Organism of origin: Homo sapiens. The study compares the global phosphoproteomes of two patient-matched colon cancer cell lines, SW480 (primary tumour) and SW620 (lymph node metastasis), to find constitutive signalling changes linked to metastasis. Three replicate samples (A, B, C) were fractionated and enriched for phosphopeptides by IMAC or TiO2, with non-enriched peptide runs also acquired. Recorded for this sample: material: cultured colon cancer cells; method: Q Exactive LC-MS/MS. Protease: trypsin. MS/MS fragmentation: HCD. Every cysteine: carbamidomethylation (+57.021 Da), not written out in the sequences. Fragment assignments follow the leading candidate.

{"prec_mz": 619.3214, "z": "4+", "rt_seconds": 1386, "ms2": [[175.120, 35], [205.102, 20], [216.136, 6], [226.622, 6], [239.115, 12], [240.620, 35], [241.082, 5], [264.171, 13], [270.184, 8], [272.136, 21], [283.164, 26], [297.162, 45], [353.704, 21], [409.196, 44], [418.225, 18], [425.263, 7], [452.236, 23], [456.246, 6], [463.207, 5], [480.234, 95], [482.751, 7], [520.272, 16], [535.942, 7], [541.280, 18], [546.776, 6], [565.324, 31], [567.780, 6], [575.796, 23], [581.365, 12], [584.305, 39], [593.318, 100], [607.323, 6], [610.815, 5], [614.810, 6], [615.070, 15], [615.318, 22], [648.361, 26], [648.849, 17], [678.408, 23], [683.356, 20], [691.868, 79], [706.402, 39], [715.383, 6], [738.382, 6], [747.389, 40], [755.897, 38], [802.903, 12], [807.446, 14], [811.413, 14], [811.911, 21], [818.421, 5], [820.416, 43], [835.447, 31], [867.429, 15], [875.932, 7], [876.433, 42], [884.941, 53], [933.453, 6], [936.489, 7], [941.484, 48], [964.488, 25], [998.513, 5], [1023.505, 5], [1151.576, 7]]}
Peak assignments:
175.12: y1
205.10: b3++
216.14: int. SK
240.62: b4++
272.14: b2
297.16: b5++
353.70: b6++
409.20: b3
418.23: b7++
452.24: a4
456.25: y7++
463.21: b4-NH3
480.23: b4
482.75: b8++
520.27: y8++
546.78: b9++
565.32: a5
575.80: y9-NH3++
581.37: y4
584.31: y9++
593.32: b5
615.07: precursor-NH3++++
615.32: precursor-NH3++++ isotope
678.41: a6
683.36: y11-NH3++
691.87: y11++
706.40: b6
747.39: y12-NH3++
755.90: y12++
807.45: a7
811.41: y13-H2O++
811.91: y13-NH3++
818.42: b7-NH3
820.42: y13++
835.45: b7
875.93: y14-H2O++
876.43: y14-NH3++
884.94: y14++
936.49: a8
941.48: y15++
964.49: b8
Peptide: RDHALLEEQSKQQSNEHLRR
Match probability: 99%
PTMs: none
Calculated mass: 2473.2534 Da
Mass error: +1.2 ppm
Backbone bonds with an ion: 13 of 19
Organism: Homo sapiens
Order taken from the database: R1-D2, S10-K11, S14-E16, H17-R19